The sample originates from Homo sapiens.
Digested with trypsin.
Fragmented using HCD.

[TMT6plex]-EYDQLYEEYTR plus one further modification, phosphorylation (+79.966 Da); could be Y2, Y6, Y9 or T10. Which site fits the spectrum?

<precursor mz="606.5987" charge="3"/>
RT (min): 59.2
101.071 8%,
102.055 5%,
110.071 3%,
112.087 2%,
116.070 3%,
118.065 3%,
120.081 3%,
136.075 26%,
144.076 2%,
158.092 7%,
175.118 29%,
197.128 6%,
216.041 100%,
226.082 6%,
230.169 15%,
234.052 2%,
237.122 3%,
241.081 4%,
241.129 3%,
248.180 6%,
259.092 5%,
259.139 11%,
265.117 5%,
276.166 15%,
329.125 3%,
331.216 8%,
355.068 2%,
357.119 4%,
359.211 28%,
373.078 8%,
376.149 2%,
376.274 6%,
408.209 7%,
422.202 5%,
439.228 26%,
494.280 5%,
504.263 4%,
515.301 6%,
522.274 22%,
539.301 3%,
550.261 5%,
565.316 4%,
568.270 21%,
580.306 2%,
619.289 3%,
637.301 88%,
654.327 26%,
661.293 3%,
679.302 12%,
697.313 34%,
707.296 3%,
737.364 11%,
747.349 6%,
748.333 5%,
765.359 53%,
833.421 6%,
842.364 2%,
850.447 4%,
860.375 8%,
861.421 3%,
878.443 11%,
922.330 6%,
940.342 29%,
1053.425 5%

Judged by y3+ at 439.228, y4+ at 568.270 and y5+ at 697.313, the fit is to Y6 and not to Y9. Localization to Y6 is in line with b3+ at 637.301, b4+ at 765.359 and y6+ at 940.342; localization to Y2 is not. The ions y3+ at 439.228, y4+ at 568.270 and y5+ at 697.313 fit Y6 and not T10. Position of the modification: Y6. Written out: [TMT6plex]-EYDQLY[Phospho]EEYTR.

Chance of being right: 0.99
Annotation: 101.07: immonium Q, 102.06: immonium E, 112.09: immonium R-NH3, 136.08: immonium Y, 158.09: y1-NH3+, 175.12: y1+, 216.04: immonium Y(ph), 230.17: cleaved tag, 237.12: int. YT-CO, 241.08: int. EE-H2O, 259.09: int. EE, 259.14: y2-NH3+, 265.12: int. YT, 276.17: y2+, 329.13: int. LY[Phospho]-CO, 331.22: a1+, 355.07: int. Y[Phospho]E-H2O, 357.12: int. LY[Phospho], 359.21: b1+, 373.08: int. Y[Phospho]E, 422.20: y3-NH3+, 439.23: y3+, 494.28: a2+, 504.26: b2-H2O+, 522.27: b2+, 550.26: y4-H2O+, 568.27: y4+, 619.29: b3-H2O+, 637.30: b3+, 679.30: y5-H2O+, 697.31: y5+, 737.36: a4+, 747.35: b4-H2O+, 748.33: b4-NH3+, 765.36: b4+, 850.45: a5+, 861.42: b5-NH3+, 878.44: b5+, 922.33: y6-H2O+, 940.34: y6+, 1053.43: y7+